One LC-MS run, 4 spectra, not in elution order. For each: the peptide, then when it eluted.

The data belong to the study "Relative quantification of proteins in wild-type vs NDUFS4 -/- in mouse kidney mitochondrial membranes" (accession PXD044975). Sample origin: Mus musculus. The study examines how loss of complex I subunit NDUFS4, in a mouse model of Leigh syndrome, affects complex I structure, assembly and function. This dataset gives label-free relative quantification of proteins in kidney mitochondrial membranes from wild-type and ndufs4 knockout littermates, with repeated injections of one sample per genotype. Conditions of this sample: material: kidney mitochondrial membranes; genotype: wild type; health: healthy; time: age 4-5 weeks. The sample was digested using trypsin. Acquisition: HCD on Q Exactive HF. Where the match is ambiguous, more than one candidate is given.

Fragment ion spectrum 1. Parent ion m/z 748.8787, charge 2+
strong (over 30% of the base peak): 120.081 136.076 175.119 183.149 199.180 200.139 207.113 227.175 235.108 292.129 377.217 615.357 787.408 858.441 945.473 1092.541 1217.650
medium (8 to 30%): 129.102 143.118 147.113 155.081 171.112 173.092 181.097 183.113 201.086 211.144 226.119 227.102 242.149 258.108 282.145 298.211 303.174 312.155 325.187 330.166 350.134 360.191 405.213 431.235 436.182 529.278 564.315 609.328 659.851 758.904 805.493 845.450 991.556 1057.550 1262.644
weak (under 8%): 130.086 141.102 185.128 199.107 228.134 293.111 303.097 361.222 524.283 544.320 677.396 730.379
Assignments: 175.12 y1 +R, 303.17 y2 +Q, 431.24 y3 +Q, 544.32 y4 +L, 615.36 y5 +A, 730.38 y6 +D, 787.41 y7 +G, 858.44 y8 +A, 945.47 y9 +S, 1092.54 y10 +F, 1262.64 y12 +GL, 235.11 b2 +YA, 292.13 b3 +G, 405.21 b4 +L, 207.11 a2, 377.22 a4, 143.12 GL-CO internal, 171.11 GL internal, 185.13 AL internal, 242.15 LQ internal, 120.08 Imm-F, 136.08 Imm-Y
Peptide candidates:
- YAGLFSAGDALQQR	confident, 99%
Retention time: 44.2 min

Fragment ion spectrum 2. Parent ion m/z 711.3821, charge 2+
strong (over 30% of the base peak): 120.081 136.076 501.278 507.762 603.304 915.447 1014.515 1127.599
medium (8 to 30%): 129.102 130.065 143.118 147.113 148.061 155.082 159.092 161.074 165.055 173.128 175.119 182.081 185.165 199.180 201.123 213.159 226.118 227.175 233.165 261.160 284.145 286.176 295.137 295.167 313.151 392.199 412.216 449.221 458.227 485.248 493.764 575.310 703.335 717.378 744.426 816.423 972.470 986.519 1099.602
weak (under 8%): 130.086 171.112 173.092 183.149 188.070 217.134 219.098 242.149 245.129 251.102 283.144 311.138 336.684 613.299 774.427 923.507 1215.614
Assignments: 182.08 y1 +Y, 295.17 y2 +L, 603.30 b4, 915.45 b7 +PTN, 458.23 b7++, 1014.52 b8 +V, 507.76 b8++, 1127.60 b9 +L, 392.20 b6-H2O++, 449.22 b7-H2O++, 575.31 a4, 986.52 a8, 1099.60 a9, 313.15 PTN internal, 412.22 PTNV internal, 136.08 Imm-Y, 159.09 Imm-W
Peptide candidates:
- RYPWPTNVLLY	confident, 99%
Retention time: 58.4 min

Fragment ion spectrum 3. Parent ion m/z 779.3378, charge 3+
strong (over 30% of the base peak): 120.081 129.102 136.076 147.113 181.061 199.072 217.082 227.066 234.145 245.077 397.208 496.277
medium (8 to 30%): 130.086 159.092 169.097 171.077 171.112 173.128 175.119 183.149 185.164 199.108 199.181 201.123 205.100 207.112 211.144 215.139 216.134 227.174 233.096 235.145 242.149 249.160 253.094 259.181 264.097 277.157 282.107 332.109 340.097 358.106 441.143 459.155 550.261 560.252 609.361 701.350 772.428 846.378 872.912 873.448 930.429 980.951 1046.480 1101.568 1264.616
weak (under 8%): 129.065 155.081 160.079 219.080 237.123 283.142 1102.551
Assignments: 147.11 y1 +K, 234.15 y2 +S, 397.21 y3 +Y, 199.11 y3++, 496.28 y4 +V, 609.36 y5 +L, 772.43 y6 +Y, 1101.57 y9 +NNT, 1264.62 y10 +Y, 701.35 y11++ +H, 872.91 y14++ +DLD, 930.43 y15++ +D, 980.95 y16++ +T, 1046.48 y17++ +M, 245.08 b2 +ED, 129.10 y1-H2O, 130.09 y1-NH3, 216.13 y2-H2O, 227.07 b2-H2O, 358.11 b3-H2O, 459.16 b4-H2O, 217.08 a2, 205.10 MT-CO internal, 233.10 MT internal, 249.16 YL-CO internal, 253.09 DH internal, 277.16 YL internal, 332.11 TDD internal, 136.08 Imm-Y
Peptide candidates:
- EDMTDDLDHYNNTYLVYSK	confident, 99%
Retention time: 46.4 min

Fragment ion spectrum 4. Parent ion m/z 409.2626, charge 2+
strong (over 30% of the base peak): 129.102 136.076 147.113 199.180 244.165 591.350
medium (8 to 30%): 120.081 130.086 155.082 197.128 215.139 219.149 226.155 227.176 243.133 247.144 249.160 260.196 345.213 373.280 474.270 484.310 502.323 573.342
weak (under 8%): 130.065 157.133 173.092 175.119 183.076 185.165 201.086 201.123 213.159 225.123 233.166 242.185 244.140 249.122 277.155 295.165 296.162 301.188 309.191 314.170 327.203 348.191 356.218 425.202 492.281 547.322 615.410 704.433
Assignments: 147.11 y1 +K, 244.17 y2 +P, 345.21 y3 +T, 492.28 y4 +F, 591.35 y5 +V, 704.43 y6 +I, 227.18 b2 +LI, 129.10 y1-H2O, 130.09 y1-NH3, 226.16 y2-H2O, 327.20 y3-H2O, 474.27 y4-H2O, 573.34 y5-H2O, 199.18 a2, 185.17 IV-CO internal, 213.16 IV internal, 219.15 VF-CO internal, 247.14 VF internal, 249.12 FT internal, 348.19 VFT internal, 120.08 Imm-F
Peptide candidates:
- LIVFTPK	confident, 99%
Retention time: 32.5 min